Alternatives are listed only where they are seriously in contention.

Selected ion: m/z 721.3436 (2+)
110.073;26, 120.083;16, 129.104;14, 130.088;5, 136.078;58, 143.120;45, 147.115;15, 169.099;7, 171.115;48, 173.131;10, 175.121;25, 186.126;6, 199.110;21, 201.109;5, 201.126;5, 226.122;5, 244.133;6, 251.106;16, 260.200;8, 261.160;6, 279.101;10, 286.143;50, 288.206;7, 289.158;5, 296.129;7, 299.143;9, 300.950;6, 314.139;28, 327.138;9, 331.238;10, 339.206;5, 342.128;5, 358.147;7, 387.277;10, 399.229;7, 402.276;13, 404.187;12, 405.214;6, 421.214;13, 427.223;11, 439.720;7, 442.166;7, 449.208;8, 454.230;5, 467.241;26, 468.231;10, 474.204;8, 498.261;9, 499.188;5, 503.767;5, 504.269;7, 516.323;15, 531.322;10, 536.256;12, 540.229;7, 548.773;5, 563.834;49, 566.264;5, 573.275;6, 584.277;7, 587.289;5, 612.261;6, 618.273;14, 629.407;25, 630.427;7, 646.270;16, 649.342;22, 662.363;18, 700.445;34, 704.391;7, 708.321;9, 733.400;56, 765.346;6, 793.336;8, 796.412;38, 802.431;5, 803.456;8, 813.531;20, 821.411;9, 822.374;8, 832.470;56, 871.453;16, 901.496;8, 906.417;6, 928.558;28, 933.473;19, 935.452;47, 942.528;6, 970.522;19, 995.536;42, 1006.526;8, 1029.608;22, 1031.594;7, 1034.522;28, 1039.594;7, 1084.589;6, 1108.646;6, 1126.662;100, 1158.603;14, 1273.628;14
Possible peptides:
  [-17.0265]-QSFYHFLMTER 99%
PTMs: cyclisation to pyroglutamate on the N-terminus | Molecular formula: C67H92N16O18S | Calculated mass: 1440.6496 Da | Error: +16.0 ppm | Protein match: UPF0346 protein RAK27_17825 (RAK27_17825, A0AAW9JY04) | Order not shown by the fragments: Q1-F3, T9-E10
Peak labels: 110.07: Imm-H, 120.08: Imm-F, 136.08: Imm-Y, 175.12: y1, 405.21: y3, 467.24: y7^2, 536.26: y4, 548.77: y8^2, 618.27: a5, 646.27: b5, 649.34: y5, 765.35: a6, 793.34: b6, 796.41: y6, 906.42: b7, 933.47: y7

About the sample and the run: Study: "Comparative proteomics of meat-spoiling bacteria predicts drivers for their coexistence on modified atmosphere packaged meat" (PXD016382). Experimental condition: material: bacterial cells; medium: meat simulation medium; time: exponential growth phase. Enzyme used for proteolysis: trypsin. Setup: Q Exactive HF-X, HCD.